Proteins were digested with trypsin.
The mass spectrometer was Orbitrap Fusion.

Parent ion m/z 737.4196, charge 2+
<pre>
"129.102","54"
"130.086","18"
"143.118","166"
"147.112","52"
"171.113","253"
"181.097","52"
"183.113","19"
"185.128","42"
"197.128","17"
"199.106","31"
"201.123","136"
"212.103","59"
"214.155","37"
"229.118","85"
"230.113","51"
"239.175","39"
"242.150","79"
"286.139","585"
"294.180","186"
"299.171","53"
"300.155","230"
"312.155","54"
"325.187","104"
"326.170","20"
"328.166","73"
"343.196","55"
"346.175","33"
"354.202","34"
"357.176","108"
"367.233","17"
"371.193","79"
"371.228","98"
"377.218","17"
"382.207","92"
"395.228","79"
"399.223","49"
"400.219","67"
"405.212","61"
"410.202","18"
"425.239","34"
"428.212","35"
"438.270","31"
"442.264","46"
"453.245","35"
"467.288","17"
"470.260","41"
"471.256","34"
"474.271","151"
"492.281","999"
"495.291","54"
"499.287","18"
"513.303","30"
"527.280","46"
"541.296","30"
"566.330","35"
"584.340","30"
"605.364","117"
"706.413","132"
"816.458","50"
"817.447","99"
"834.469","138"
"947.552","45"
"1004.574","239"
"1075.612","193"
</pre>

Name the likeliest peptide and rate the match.
VADLAGIQTLPTFK - confident

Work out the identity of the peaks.
492.28: y4 | 286.14: b3 | 171.11: b2 | 1004.57: y9 | 300.16: internal ADL | 1075.61: y10 | 294.18: y2 | 143.12: a2 | 474.27: y4-H2O | 834.47: y7 | 201.12: internal DL-CO | 706.41: y6 | 605.36: y5 | 357.18: internal DLAG | 325.19: internal IQT-H2O | 817.45: y7-NH3 | 371.23: a4 | 229.12: internal DL | 395.23: y3 | 242.15: internal IQ | 371.19: internal ADLA | 328.17: internal PTF-H2O | 400.22: internal GIQT | 212.10: internal QT-H2O | 343.20: internal IQT | 129.10: y1-H2O | 299.17: internal GIQ | 181.10: internal PT-H2O | 147.11: y1 | 230.11: internal QT | 816.46: y7-H2O | 399.22: b4 | 527.28: b6 | 442.26: a5 | 947.55: y8 | 185.13: internal LA | 470.26: b5 | 214.16: internal IQ-CO | 346.18: internal PTF | 199.11: internal PT | 130.09: y1-NH3 | 499.29: a6 | 377.22: y3-H2O

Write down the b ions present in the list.
b2, b3, b4, b5 and b6.